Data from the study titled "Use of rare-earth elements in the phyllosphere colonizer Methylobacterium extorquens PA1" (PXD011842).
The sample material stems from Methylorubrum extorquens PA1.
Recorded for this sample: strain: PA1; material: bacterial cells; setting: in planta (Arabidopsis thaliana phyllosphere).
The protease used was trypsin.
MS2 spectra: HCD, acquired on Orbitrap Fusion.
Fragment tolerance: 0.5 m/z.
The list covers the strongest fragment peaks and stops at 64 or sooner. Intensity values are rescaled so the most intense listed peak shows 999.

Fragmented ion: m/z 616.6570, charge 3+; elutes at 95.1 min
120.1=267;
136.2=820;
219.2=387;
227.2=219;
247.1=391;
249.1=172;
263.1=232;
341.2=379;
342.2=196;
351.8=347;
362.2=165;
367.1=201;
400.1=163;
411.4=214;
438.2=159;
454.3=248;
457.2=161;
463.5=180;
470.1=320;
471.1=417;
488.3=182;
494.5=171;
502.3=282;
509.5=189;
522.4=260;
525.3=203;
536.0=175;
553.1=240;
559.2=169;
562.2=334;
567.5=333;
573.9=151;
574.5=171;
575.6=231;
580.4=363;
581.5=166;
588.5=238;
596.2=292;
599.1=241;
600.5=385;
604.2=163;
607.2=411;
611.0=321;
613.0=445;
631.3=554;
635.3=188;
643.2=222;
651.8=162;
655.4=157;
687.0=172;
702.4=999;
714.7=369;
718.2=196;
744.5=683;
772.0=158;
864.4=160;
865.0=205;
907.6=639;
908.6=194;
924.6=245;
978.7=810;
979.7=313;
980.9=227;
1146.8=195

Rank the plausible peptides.
VFDPENPAAYLNSLGIK (high)

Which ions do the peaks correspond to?
  702.4 b6
  136.2 imm(Y)
  978.7 y9
  744.5 y7
  907.6 y8
  631.3 y6 or y12^2
  471.1 b9^2
  247.1 b2
  219.2 a2
  600.5 b11-18^2
  611.0 parent-18^3
  979.7 y9 iso1
  120.1 imm(F)
  454.3 y8^2
  553.1 b10^2
  588.5 b5
  525.3 y10^2
  1146.8 y11
  908.6 y8 iso1
  362.2 b3
  573.9 y11^2

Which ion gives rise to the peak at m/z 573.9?
m/z 573.9 is labelled y11^2, which refers to the last 11 residues (PAAYLNSLGIK), charge 2+.

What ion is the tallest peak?
The ion observed at m/z 702.4 is b6. It represents the first 6 residues (VFDPEN), charge 1+.

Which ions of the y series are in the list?
y7, y8, y9, y10 and y11.

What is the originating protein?
Bicarbonate-binding protein (BK022_01330, A0A1S1PAA2), residues 411 to 427; it is shared, with other genes numbering 2.